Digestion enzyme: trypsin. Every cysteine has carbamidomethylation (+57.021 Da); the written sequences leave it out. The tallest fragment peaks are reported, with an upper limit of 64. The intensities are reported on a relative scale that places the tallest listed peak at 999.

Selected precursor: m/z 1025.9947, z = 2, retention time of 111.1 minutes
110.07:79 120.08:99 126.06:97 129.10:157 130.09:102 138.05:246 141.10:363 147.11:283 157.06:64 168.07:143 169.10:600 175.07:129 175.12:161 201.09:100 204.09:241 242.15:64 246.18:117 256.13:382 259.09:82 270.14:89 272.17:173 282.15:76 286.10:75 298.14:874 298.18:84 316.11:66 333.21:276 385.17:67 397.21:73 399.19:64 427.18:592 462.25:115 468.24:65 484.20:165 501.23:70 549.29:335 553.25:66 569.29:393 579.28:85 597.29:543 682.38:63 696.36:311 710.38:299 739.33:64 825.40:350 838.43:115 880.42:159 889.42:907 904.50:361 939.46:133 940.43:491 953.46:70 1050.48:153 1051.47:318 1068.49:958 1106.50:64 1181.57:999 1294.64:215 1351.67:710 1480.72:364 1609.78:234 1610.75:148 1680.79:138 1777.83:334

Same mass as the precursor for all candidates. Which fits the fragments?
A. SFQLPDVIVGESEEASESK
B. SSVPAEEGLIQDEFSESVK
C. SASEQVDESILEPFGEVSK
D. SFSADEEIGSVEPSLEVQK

Chosen: B (SSVPAEEGLIQDEFSESVK).

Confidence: confident
Ion assignments: 1181.57: y10+, 1068.49: y9+, 889.42: y16++, 298.14: internal PAE, 1351.67: y12+, 169.10: internal PA, 427.18: internal PAEE, 597.29: internal PAEEGL, 940.43: y8+, 256.13: b3-H2O+, 1480.72: y13+, 141.10: internal PA-CO, 825.40: y7+, 549.29: y5+, 1777.83: y16+, 1051.47: y9-NH3+, 696.36: y6+, 147.11: y1+, 333.21: y3+, 1609.78: y14+, 1294.64: y11+, 484.20: internal PAEEG, 880.42: y16-H2O++, 129.10: y1-H2O+, 1050.48: y9-H2O+, 1680.79: y15+, 175.07: b2+, 246.18: y2+, 462.25: y4+, 130.09: y1-NH3+, 201.09: internal AE, 120.08: imm. F, 259.09: internal EE, 397.21: internal VPAE, 316.11: internal EEG, 242.15: internal IQ, 157.06: b2-H2O+, 739.33: b8-H2O+